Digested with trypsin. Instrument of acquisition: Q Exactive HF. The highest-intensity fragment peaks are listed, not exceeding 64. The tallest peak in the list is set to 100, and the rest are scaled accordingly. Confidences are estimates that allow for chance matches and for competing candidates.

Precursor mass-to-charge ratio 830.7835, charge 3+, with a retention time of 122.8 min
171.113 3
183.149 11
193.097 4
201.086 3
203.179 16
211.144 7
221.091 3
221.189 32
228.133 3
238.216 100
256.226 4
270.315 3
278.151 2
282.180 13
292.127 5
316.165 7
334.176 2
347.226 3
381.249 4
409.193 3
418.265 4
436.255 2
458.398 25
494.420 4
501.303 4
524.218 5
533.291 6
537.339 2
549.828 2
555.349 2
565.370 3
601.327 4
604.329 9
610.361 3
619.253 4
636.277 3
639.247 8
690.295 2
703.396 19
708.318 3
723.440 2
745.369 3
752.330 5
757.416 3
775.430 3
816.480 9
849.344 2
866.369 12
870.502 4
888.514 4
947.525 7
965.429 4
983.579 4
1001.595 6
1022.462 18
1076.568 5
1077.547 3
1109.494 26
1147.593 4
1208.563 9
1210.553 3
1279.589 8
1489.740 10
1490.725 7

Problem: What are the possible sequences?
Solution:
#1 FSVLTAVGLLPIAVSGVNIDDMMK [0.99]

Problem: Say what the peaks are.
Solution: 228.133 [internal AVG] | 278.151 [y2] | 282.180 [internal PIA] | 316.165 [b3-18] | 334.176 [b3] | 381.249 [internal GLLP] | 409.193 [y3] | 524.218 [y4] | 601.327 [b6-18] | 639.247 [y5] | 745.369 [y14^2] | 752.330 [y6] | 757.416 [b8-18] | 775.430 [b8] | 849.344 [y7-17] | 866.369 [y7] | 870.502 [b9-18] | 888.514 [b9] | 965.429 [y8] | 983.579 [b10-18] | 1001.595 [b10] | 1022.462 [y9] | 1109.494 [y10] | 1208.563 [y11] | 1279.589 [y12] | 1489.740 [y14]
Likely interfering peptide: GYAMNVAETASTFAEMIVADATVK (3+, m/z 830.73): 221.091 [b2] | 292.127 [b3] | 347.226 [y3] | 418.265 [y4] | 533.291 [y5] | 604.329 [y6] | 636.277 [b6] | 703.396 [y7] | 816.480 [y8] | 1147.593 [y11]